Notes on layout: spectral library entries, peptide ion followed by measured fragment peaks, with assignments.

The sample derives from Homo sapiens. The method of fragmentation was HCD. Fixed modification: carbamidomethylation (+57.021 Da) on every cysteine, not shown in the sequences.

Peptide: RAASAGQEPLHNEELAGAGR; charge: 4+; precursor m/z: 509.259
<peaks>
> 110.072   21 = imm H
> 115.087   24 = int AA-CO
> 129.066   12 = int AG
> 131.082   16 = int AS-CO
> 143.082   19 = int AA
> 159.077   13 = int AS
> 169.061   7
> 175.119   16 = y1+
> 186.088   22 = int GQ
> 212.104   11 = int AAS-H2O
> 215.114   7 = y2-NH3+
> 216.122   9 = y5++
> 230.114   7 = int AAS
> 232.141   8 = y2+
> 241.082   10
> 257.641   10 = b6++
> 298.104   9
> 303.178   13 = y3+
> 360.199   100 = y4+
> 368.204   11 = b4-H2O+
> 370.689   19
> 386.219   15 = b4+
> 403.874   9
> 429.256   11 = a5+
> 431.237   83 = y5+
> 457.252   35 = b5+
> 473.920   20
> 510.931   16
> 514.274   32 = b6+
> 527.258   25 = y10++
> 531.302   12
> 536.778   14
> 544.321   22 = y6+
> 545.792   8
> 553.948   16
> 559.791   10 = b11++
> 572.952   7
> 578.629   29
> 578.962   35
> 591.290   7 = int PLHNE
> 602.306   14
> 602.641   17
> 605.308   19
> 614.341   7 = a7+
> 616.811   12 = b12++
> 620.623   7
> 631.317   17
> 632.326   35 = y12++
> 642.332   28 = b7+
> 681.332   35 = b13++
> 687.843   17 = y13-H2O++
> 701.866   7
> 710.377   84
> 720.332   12 = int PLHNEE
> 731.857   11
> 737.342   14 = b14-NH3++
> 745.853   81 = b14++
> 765.893   8
> 771.375   16 = b8+
> 774.899   16
> 802.399   24 = y8+
> 867.439   13
> 916.450   12 = y9+
> 981.508   7 = b10+
</peaks>
Match confidence: firm, 99%

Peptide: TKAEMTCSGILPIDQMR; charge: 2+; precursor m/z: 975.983
<peaks>
> 112.087   6 = imm R-NH3
> 126.128   47
> 127.125   47
> 127.131   54
> 128.128   49
> 129.132   63
> 129.138   49
> 130.141   71
> 131.138   82
> 158.092   12 = y1-NH3+
> 173.150   6
> 175.119   40 = y1+
> 176.160   9
> 183.149   8
> 188.160   9
> 211.144   8
> 230.170   100
> 244.093   8
> 273.212   22
> 289.133   6 = y2-NH3+
> 301.207   32
> 326.171   10 = int PID
> 331.218   15
> 376.276   31
> 399.182   8
> 402.255   16
> 416.207   8 = y3-H2O+
> 417.192   6 = y3-NH3+
> 430.250   62
> 434.218   93 = y3+
> 444.303   11
> 454.231   7 = int PIDQ
> 489.360   19
> 532.219   6 = y4-NH3+
> 533.298   8
> 549.245   6 = y4+
> 561.291   26
> 573.345   15
> 616.378   7
> 630.367   19
> 662.338   14
> 689.475   6
> 715.457   8
> 742.357   10 = y6-NH3+
> 743.449   10
> 759.383   32 = y6+
> 803.519   13
> 822.368   8
> 871.507   9
> 872.461   11 = y7+
> 909.399   8
> 966.423   28
> 1042.573   9 = y9+
> 1051.516   8
> 1079.508   32
> 1129.604   9 = y10+
> 1149.595   7
> 1192.590   24
> 1289.635   8 = b12+
> 1390.684   9 = y12+
> 1517.754   8
> 1521.721   7 = y13+
> 1793.822   10
> 1795.823   14
</peaks>
Match confidence: good, 90%

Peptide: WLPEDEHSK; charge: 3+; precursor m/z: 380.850
<peaks>
> 110.072   13 = imm H
> 120.081   6
> 129.103   40 = y1-H2O+
> 130.065   13
> 130.086   16 = y1-NH3+
> 131.082   4
> 132.081   15
> 136.076   20
> 143.118   4
> 144.081   5
> 147.113   23 = y1+
> 156.077   7
> 157.134   7
> 159.092   26 = imm W
> 170.061   52
> 171.150   4
> 173.129   15
> 175.119   19
> 185.165   20
> 187.086   5
> 187.145   4
> 197.130   21
> 199.109   32
> 200.144   35
> 201.124   5
> 207.113   5
> 213.161   4
> 215.139   4
> 216.135   4 = y2-H2O+
> 225.100   6
> 225.123   7
> 226.123   3
> 227.103   21
> 227.155   12
> 234.146   23 = y2+
> 240.136   3
> 249.099   4
> 255.150   94
> 258.144   5
> 260.198   3
> 267.110   3
> 272.176   100 = a2+
> 283.145   24
> 291.168   7
> 300.172   13 = b2+
> 342.131   18 = int PED
> 353.192   4 = y3-H2O+
> 362.183   4
> 371.205   6 = y3+
> 412.181   4 = y7-H2O++
> 421.189   38 = y7++
> 500.251   13 = y4+
> 519.280   5
> 549.280   41
> 602.353   5
> 608.230   5 = int PEDEH
> 615.275   26 = y5+
> 648.347   4
> 713.278   6
> 726.311   17 = y6-H2O+
> 744.317   37 = y6+
> 753.882   4
> 789.982   4
> 1147.199   5
</peaks>
Match confidence: firm, 99%